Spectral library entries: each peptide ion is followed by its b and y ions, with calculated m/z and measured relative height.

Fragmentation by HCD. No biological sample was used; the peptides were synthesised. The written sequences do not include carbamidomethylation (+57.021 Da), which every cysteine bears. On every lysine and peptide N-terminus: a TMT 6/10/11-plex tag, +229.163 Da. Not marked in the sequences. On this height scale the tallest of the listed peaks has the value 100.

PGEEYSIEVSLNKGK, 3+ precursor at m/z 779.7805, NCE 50
376.276(48) "y1"
384.244(28) "b2"
433.297(42) "y2"
513.287(68) "b3"
642.330(100) "b4"
790.555(8) "y3"
805.393(43) "b5"
892.425(55) "b6"
904.598(7) "y4"
1005.509(11) "b7"
1134.552(24) "b8"
1233.620(9) "b9"

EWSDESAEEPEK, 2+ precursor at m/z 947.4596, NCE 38
359.213(64) "b1"
376.276(51) "y1"
505.318(4) "y2"
545.292(23) "b2"
602.371(100) "y3"
632.324(11) "b3"
731.414(17) "y4"
747.351(48) "b4"
860.456(9) "y5"
876.394(17) "b5"
931.493(7) "y6"
963.426(15) "b6"
1018.525(10) "y7"
1034.463(11) "b7"
1147.568(9) "y8"
1163.505(20) "b8"
1262.595(4) "y9"
1292.548(18) "b9"
1349.627(5) "y10"
1518.643(1) "b11"
1535.706(4) "y11"

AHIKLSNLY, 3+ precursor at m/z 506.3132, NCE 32
182.081(9) "y1"
219.637(4) "b2(2+)"
276.179(2) "b3(2+)"
295.165(4) "y2"
301.207(4) "b1"
438.266(22) "b2"
454.808(36) "b4(2+)"
511.350(16) "b5(2+)"
551.350(2) "b3"
554.866(16) "b6(2+)"
611.887(100) "b7(2+)"
668.429(10) "b8(2+)"
966.582(1) "y6"